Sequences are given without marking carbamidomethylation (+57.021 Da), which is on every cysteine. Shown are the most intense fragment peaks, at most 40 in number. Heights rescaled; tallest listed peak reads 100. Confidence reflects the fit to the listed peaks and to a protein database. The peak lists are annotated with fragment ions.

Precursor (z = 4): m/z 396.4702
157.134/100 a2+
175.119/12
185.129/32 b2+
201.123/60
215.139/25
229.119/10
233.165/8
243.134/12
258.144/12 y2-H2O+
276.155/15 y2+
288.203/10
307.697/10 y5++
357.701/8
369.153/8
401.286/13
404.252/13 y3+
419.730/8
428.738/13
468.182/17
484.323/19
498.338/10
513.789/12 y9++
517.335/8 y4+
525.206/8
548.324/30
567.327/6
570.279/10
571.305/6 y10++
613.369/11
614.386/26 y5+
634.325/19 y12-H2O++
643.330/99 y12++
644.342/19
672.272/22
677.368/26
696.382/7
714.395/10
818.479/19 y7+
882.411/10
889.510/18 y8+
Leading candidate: IAIGSDHAGFPLKEK, 0.99
Modified residues: none | Mass error: +0.1 ppm | Share of listed intensity explained: 50% | Protein: Ribose 5-phosphate isomerase B (rpiB, O67211) | Organism: Aquifex aeolicus | Order not fixed by the main ion series: I1-A2, G4-S5, G9-F10, E14-K15

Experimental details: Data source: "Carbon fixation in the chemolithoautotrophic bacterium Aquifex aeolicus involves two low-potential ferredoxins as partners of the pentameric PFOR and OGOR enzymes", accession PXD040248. The sample material stems from Aquifex aeolicus. Cells lysed, total soluble and membrane proteins solubilised in 5% SDS, trypsin digested on S-Trap micro columns; nano-LC C18 (EASY-spray) on Q Exactive Plus, top-10 data-dependent acquisition, Proteome Discoverer/Sequest search. Conditions of this sample: strain: VF5; material: cells; medium: SME mineral medium with H2/CO2 and thiosulfate; time: late exponential phase; extract: soluble fraction. The peptides result from digestion with trypsin. These are HCD spectra.